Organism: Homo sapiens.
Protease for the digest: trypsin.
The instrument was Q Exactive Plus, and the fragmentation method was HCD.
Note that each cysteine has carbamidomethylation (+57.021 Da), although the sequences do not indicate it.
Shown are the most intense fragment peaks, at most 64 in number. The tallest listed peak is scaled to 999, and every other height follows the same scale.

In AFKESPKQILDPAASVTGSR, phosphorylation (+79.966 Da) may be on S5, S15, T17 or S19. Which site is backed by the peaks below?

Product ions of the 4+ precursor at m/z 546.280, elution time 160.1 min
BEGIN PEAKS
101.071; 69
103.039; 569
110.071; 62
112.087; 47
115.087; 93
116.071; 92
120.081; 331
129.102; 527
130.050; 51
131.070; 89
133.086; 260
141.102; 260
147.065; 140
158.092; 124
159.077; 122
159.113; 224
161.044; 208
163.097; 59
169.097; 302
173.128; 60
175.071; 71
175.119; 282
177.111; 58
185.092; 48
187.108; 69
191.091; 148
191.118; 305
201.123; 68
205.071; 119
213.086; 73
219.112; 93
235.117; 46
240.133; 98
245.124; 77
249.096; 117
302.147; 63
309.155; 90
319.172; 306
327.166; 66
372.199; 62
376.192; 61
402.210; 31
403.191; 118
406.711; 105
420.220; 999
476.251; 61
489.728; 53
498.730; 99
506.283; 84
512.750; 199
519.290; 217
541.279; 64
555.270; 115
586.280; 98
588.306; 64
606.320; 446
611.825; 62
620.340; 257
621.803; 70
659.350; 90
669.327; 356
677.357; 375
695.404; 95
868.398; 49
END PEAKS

Site: S5. Peptide: AFKES[Phospho]PKQILDPAASVTGSR. For y6 at 606.320, b11²⁺ at 669.327 and y7 at 677.357, S5 gives a match and placement on S15 gives none. Checked against y4 at 420.220, y6 at 606.320 and y7 at 677.357: S5 fits, no fit for T17. Supporting ion data: y4 at 420.220, y6 at 606.320 and y7 at 677.357. Fit: S5, not S19.

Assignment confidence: confident, 99%
What each peak is: 101.07 [immonium Q], 112.09 [immonium R-NH3], 120.08 [immonium F], 141.10 [int. PA-CO], 158.09 [y1-NH3], 159.08 [int. AS], 159.11 [int. SV-CO], 169.10 [int. PA], 173.13 [int. VT-CO], 175.12 [y1], 185.09 [int. DP-CO], 187.11 [int. SV], 191.12 [a2], 201.12 [int. VT], 213.09 [int. DP], 219.11 [b2], 240.13 [int. PAA], 245.12 [y2-NH3], 302.15 [y3-NH3], 319.17 [y3], 327.17 [int. PAAS], 402.21 [y4-H2O], 403.19 [y4-NH3], 420.22 [y4], 476.25 [b4], 489.73 [b8-H2O²⁺], 498.73 [b8²⁺], 506.28 [b9-H3PO4²⁺], 519.29 [y5], 555.27 [b9²⁺], 606.32 [y6], 620.34 [b11-H3PO4²⁺], 659.35 [y7-H2O], 669.33 [b11²⁺], 677.36 [y7], 695.40 [int. PKQILD], 868.40 [b7]